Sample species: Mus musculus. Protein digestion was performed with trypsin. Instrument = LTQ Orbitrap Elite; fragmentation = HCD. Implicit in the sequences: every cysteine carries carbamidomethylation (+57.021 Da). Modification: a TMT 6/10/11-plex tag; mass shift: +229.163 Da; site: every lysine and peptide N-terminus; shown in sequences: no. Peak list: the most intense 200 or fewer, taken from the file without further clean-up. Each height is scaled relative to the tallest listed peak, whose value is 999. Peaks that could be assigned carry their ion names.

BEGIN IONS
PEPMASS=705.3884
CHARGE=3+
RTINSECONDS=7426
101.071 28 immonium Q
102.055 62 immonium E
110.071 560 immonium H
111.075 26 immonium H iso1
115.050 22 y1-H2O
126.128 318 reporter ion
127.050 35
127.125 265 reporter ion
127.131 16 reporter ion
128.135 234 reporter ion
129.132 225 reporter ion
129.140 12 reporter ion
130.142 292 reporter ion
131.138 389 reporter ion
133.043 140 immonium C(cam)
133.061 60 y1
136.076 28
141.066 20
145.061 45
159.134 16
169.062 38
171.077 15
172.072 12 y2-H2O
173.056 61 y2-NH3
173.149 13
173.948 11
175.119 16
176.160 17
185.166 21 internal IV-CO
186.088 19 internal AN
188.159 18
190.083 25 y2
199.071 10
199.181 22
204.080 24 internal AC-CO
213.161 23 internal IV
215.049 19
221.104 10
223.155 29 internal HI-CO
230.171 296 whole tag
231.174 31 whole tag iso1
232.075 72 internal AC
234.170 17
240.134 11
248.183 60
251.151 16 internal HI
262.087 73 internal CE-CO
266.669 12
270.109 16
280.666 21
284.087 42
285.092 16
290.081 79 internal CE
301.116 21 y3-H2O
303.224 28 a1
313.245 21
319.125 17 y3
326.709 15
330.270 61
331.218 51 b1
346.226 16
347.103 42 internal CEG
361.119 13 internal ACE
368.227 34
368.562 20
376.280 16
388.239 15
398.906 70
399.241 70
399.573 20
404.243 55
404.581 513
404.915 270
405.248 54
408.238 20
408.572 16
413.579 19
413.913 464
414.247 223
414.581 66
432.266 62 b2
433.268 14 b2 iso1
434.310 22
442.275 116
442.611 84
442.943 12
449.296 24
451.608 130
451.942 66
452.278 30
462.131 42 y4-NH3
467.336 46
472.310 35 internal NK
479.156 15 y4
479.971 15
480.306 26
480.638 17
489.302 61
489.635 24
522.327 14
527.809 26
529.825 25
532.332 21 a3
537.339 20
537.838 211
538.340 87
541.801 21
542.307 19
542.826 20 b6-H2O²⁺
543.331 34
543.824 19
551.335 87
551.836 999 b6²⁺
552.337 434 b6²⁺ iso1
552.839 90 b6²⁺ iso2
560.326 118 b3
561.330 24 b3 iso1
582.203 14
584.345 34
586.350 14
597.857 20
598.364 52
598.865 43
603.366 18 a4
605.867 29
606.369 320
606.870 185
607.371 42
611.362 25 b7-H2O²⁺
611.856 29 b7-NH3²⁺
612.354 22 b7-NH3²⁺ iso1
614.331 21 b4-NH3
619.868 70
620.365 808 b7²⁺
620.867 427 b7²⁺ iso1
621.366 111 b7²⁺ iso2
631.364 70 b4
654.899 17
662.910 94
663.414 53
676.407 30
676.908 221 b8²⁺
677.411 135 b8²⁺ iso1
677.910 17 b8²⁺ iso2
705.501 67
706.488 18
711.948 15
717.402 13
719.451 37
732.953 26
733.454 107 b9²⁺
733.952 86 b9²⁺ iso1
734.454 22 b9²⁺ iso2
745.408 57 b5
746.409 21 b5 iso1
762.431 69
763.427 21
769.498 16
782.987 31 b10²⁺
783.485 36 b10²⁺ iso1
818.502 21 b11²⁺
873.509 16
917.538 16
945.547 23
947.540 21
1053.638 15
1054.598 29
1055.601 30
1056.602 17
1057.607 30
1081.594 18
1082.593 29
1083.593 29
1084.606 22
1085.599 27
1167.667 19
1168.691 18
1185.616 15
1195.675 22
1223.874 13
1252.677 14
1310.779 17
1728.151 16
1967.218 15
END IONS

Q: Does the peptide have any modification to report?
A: The answer is no.

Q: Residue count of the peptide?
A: Residue count: 15.

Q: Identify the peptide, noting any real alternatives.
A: {"TTQANKHIIVACEGN": 0.99}

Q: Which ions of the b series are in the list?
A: b1, b2, b3, b4, b5, b6, b7, b8, b9, b10 and b11.

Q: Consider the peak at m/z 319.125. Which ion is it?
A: Assignment for m/z 319.125: y3, i.e. the last 3 residues (EGN), charge 1+.

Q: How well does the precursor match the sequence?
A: The m/z calculates to 705.3858, so the error is +3.7 ppm.